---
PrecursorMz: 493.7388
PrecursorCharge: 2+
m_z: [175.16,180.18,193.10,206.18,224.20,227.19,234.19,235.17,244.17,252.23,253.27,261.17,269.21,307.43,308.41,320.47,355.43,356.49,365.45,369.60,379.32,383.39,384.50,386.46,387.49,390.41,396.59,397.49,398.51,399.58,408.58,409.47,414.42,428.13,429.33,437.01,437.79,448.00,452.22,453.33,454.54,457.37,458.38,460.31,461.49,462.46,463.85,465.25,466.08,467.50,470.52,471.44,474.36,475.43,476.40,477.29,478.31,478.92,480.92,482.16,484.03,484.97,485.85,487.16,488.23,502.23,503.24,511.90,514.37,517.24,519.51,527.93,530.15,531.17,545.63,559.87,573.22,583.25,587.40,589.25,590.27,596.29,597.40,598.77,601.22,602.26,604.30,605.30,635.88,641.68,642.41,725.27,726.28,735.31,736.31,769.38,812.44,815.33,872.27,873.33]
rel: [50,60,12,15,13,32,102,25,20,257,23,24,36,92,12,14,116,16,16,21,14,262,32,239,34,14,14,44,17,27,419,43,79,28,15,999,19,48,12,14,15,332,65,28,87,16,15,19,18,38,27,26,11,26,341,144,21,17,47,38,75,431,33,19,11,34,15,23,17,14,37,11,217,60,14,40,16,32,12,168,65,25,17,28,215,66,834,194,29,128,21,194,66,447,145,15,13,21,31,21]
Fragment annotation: y1 +R = 175.16, y3 +PN = 386.46, y4 +A = 457.37, y5 +F = 604.30, y6 +M = 735.31, y7 2+ +H = 437.01, b3 +GGH = 252.23, b4 +M = 383.39, b5 +F = 530.15, b6 +A = 601.22, b3-H2O = 234.19, b6-H2O = 583.25, parent-H2O 2+ = 484.97, b4 isotope = 384.50, y3 isotope = 387.49, y4 isotope = 458.38, b5 isotope = 531.17, b6 isotope = 602.26, y5 isotope = 605.30, y6 isotope = 736.31
Top candidate: GGHMFAPNR
Confidence in the match: fairly high, 90%
Chemical formula: C42H63N15O11S | Calculated mass: 985.4552 Da | Matched intensity: 59% | Backbone bonds with an ion: 6 of 8 | Source protein: Large ribosomal subunit protein uL4 C-terminal domain-containing protein (BEMITA_LOCUS12542, A0A9P0C6V3) | Protein positions: 100-108 | Organism: Bemisia tabaci | Observed mass: 985.463 Da | Residues the ladder does not order: P7-N8

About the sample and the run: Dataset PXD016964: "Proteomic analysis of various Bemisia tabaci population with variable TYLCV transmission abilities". The biological source of the sample is Bemisia tabaci. Sample conditions: material: whole adult insects; medium: cotton seedlings. Protease: trypsin. MS instrument: LTQ Orbitrap Velos. Low-resolution MS/MS; allow 0.5 m/z on fragment masses.